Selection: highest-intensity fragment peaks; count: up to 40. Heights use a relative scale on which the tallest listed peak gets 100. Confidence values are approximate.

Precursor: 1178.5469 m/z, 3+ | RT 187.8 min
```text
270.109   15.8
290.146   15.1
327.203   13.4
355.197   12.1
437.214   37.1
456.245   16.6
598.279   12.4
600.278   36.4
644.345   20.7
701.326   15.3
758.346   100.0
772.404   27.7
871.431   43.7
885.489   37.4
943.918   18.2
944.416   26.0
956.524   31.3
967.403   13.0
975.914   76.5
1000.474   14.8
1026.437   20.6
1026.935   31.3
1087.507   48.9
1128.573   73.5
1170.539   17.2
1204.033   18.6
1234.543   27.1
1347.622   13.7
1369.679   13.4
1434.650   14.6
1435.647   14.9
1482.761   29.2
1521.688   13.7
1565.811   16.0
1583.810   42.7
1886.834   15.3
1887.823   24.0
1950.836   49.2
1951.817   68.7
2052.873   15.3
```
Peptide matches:
1) MKEAALQIAGDPSGITPGDC[+57.0215]SSLM[+15.9949]SEIGTYFDR (very strong)
PTMs: carbamidomethylation on C20 and oxidation on M24
Monoisotopic mass: 3532.6160 Da
Matched intensity: 89%
Bonds covered: 20 of 32
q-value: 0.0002
Measured neutral mass: 3532.619 Da
Peaks accounted for:
mz,ion
270.109,int. GDP
290.146,y2
355.197,int. PSGI
437.214,y3
456.245,int. PSGIT
600.278,y4
644.345,b6
701.326,y5
758.346,y6
772.404,b7
871.431,y7
885.489,b8
943.918,y17-64(2+)
944.416,y17-64(2+) isotope
956.524,b9
967.403,y17-17(2+)
975.914,y17(2+)
1000.474,y8
1026.437,y18(2+)
1026.935,y18(2+) isotope
1087.507,y9
1128.573,b11
1170.539,y10-64
1234.543,y10
1347.622,y11
1369.679,b14
1434.650,y12
1435.647,y12 isotope
1482.761,b15
1521.688,y13
1565.811,b16-18
1583.810,b16
1886.834,y17-64
1887.823,y17-64 isotope
1950.836,y17

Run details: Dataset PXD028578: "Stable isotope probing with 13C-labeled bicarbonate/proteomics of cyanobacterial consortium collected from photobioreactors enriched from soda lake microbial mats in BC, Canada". The sample was obtained from Phormidium sp. OSCR. Experimental condition: material: cell pellet; treatment: 13C-bicarbonate (2% 13C); setting: stirred photobioreactor, 16:8 h light:dark. Digestion enzyme: trypsin. For these measurements the instrument was Q Exactive and fragmentation was done by HCD.